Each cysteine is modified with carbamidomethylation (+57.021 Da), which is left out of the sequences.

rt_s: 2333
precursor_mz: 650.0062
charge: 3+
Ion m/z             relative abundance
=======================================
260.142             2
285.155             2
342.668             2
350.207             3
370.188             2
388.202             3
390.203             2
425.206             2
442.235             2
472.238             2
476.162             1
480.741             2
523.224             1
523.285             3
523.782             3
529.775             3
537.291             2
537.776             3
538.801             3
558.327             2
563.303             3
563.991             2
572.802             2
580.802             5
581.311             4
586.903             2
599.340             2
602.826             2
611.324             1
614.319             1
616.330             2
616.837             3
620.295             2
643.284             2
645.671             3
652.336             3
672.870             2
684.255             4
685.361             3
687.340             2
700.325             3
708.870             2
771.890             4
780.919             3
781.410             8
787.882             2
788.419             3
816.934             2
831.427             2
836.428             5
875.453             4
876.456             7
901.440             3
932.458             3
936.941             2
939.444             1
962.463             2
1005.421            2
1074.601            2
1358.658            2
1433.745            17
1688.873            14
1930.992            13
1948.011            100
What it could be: {"MKQSEIKDLSAAELQEK": "very high"}
Share of listed intensity explained: 54%
From protein: Large ribosomal subunit protein uL29 (rpmC, A5FMZ2)
Taxon: Flavobacterium johnsoniae
Stretches of unproven order: M1-K2, S4-E5, I6-D8, A12-E16
Peak identities: 260.142 (b2) | 370.188 (b3-H2O) | 388.202 (b3) | 472.238 (b8-NH3 2+) | 480.741 (b8 2+) | 537.291 (b9 2+) | 580.802 (b10 2+) | 616.330 (b11 2+) | 616.837 (b11 2+ iso1) | 672.870 (y12 2+) | 700.325 (b6-NH3) | 771.890 (y14-H2O 2+) | 780.919 (y14 2+) | 788.419 (y7) | 836.428 (y15-NH3 2+) | 875.453 (y8) | 901.440 (b16 2+) | 1688.873 (y15) | 1948.011 (precursor)

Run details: The sample originates from Flavobacterium johnsoniae. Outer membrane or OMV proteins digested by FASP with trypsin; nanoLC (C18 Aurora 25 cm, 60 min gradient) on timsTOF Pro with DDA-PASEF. Conditions of this sample: medium: CYE medium. Proteins were proteolysed with trypsin. Mass spectrometer used: timsTOF Pro.